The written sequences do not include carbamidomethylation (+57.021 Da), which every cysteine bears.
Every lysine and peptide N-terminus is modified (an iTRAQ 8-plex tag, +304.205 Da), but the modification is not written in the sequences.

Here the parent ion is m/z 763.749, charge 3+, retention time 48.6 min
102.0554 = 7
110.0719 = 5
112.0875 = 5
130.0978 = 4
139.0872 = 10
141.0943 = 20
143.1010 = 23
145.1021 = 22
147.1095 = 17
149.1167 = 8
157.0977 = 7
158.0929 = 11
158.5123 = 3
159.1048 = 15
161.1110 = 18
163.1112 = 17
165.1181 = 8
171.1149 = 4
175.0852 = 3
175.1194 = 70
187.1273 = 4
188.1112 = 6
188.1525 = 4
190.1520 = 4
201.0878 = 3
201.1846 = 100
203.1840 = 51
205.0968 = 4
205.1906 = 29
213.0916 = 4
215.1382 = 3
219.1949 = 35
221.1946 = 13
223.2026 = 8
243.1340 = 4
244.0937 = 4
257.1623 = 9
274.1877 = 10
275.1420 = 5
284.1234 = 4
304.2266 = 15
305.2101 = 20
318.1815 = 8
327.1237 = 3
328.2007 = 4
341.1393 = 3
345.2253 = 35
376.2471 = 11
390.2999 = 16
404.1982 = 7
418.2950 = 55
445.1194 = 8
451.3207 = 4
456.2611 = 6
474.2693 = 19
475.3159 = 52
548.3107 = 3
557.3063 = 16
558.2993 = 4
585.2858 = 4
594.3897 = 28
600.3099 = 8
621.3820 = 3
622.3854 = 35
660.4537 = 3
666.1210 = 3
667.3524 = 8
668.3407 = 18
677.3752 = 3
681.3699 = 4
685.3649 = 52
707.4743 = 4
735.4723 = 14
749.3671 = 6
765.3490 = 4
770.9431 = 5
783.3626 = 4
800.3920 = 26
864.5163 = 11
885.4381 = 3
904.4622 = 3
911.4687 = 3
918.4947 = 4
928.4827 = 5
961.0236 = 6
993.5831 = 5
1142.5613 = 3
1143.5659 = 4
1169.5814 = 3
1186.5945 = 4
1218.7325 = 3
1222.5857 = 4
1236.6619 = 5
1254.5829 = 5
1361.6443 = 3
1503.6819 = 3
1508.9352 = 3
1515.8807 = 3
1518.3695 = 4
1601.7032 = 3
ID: LGFLEEKDQM(ox)EAVR
Assignment confidence: very high
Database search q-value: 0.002
Protein: A-type potassium channel modulatory protein DPP6 (Dpp6, P46101)
Residues: 674-687
Measured neutral mass: 2288.225 Da
Order taken from the database: E6-D8, Q9-M10
Ion assignments: 175.12 y1, 418.30 b1, 685.36 y6-CH4SO, 475.32 b2, 622.39 b3, 345.23 y3, 594.39 a3, 800.39 y7-CH4SO, 305.21 tag ion, 474.27 y4, 390.30 a1, 557.31 y5-CH4SO, 735.47 b4, 158.09 y1-NH3, 864.52 b5, 274.19 y2, 257.16 y2-NH3, 318.18 int(GFL), 102.06 immonium E, 456.26 y4-H2O, 749.37 y6, 112.09 immonium R-NH3, 770.94 b8^2+, 707.47 a4, 328.20 y3-NH3, 677.38 int(EKD)

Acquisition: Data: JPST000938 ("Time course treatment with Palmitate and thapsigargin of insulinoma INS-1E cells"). Organism(s): Rattus rattus. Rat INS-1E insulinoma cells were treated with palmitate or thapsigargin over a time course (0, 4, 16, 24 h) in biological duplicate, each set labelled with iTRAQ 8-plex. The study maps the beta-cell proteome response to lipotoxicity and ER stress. Recorded for this sample: material: INS-1E insulinoma cells; strain: INS-1E. For digestion, trypsin was used. Instrument: LTQ Orbitrap Velos; fragmentation: HCD.